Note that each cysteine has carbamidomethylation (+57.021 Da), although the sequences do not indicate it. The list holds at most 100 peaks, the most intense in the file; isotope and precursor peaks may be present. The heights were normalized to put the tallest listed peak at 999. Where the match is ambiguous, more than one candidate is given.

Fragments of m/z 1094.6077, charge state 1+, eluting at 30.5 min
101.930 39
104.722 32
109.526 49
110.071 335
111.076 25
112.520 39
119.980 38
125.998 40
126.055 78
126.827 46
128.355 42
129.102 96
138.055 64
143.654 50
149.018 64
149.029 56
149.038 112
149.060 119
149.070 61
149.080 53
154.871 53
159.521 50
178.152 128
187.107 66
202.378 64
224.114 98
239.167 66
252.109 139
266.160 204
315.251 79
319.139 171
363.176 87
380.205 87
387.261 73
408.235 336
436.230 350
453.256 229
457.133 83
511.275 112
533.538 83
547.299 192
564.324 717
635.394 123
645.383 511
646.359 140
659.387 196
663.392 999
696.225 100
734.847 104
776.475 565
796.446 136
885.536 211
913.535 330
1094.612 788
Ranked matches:
#1 ALNHKVLHY | 99%
Mods: none | Elemental formula: C51H79N15O12 | Monoisotopic mass: 1093.6033 Da | Share of listed intensity explained: 71% | Organism: Homo sapiens | Neutral mass: 1093.600 Da
Identified fragments: 319.139 -> y2+, 659.387 -> y5+, 796.446 -> y6+, 436.230 -> b4+, 564.324 -> b5+, 663.392 -> b6+, 776.475 -> b7+, 913.535 -> b8+, 547.299 -> b5-NH3+, 645.383 -> b6-H2O+, 408.235 -> a4+, 635.394 -> a6+, 885.536 -> a8+, 1094.612 -> precursor+, 224.114 -> internal-NH-CO, 252.109 -> internal-NH, 266.160 -> internal-HK, 380.205 -> internal-NHK, 110.071 -> imm H, 111.076 -> imm H iso1

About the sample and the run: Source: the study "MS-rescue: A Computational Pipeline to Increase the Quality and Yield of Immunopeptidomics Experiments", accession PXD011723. Sample organism: Homo sapiens. The analysis was done without digesting the sample with a protease. The experiment used Orbitrap Fusion Lumos as its mass spectrometer.